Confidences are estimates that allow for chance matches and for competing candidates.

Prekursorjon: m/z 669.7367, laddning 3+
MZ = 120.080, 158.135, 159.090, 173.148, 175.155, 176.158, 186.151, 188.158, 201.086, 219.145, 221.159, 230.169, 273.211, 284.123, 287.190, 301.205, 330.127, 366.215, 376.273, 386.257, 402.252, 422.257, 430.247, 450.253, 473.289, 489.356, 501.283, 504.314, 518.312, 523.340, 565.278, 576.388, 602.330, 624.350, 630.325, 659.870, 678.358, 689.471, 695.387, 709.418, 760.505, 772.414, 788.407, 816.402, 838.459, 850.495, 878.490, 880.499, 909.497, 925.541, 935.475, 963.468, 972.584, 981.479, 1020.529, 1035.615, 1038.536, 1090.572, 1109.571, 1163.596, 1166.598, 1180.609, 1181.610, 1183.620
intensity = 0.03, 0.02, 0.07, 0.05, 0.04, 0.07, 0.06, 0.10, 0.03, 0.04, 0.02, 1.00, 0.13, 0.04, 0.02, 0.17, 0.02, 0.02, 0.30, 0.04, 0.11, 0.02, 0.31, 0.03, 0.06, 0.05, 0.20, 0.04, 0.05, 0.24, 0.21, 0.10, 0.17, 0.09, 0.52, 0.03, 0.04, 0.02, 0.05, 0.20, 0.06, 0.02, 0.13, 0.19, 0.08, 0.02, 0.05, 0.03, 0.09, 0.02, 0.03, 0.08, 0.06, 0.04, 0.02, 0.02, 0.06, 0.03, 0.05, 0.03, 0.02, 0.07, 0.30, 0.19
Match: [+229.1629]-GYDLK[+229.1629]PDAISIK[+229.1629]
Confidence: 99%
Alternative assignments: none
Theoretical neutral mass: 2006.2021 Da | Intensity explained: 32% | Cleavages seen: 10 of 11 | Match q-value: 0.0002
Ions assigned:
230.169	cleaved tag
287.190	b(1)
376.273	y(1)
422.257	a(2)
450.253	b(2)
489.356	y(2)
518.312	b(5)^2
565.278	b(3)
576.388	y(3)
624.350	b(7)^2
659.870	b(8)^2
678.358	b(4)
689.471	y(4)
760.505	y(5)
972.584	y(7)
1035.615	b(5)

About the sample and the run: Enzymatic digestion was performed using trypsin. Peptide fragmentation: HCD.